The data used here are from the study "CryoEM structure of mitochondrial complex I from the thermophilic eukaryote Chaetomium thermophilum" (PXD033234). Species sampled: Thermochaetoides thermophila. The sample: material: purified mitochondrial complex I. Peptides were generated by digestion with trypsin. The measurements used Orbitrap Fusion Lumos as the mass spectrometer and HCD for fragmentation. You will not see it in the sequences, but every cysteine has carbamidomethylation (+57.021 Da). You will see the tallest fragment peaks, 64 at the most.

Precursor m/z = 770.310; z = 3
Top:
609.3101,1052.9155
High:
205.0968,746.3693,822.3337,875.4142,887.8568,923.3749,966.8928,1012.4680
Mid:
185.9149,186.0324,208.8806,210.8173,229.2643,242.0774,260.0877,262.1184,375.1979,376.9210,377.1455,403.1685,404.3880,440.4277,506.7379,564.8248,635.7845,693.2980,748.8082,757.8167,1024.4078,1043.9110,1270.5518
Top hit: GFGDSAMEEDEEHEHPHAER (confidence 0.99)
Modifications: none
Elemental formula: C94H133N29O38S
Calculated monoisotopic mass: 2307.9087 Da
Bond coverage: 14 of 19
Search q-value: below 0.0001
Peak identities:
205.10,b2
242.08,int(GDS-H2O)
260.09,int(GDS)
262.12,b3
375.20,y3
377.15,b4
506.74,y8^2
609.31,y5
635.78,y10^2
693.30,y11^2
746.37,y6
748.81,y12-H2O^2
757.82,y12^2
822.33,y13^2
875.41,y7
887.86,y14^2
923.37,y15^2
966.89,y16^2
1012.47,y8
1024.41,y17^2
1043.91,y18-H2O^2
1052.92,y18^2
1270.55,y10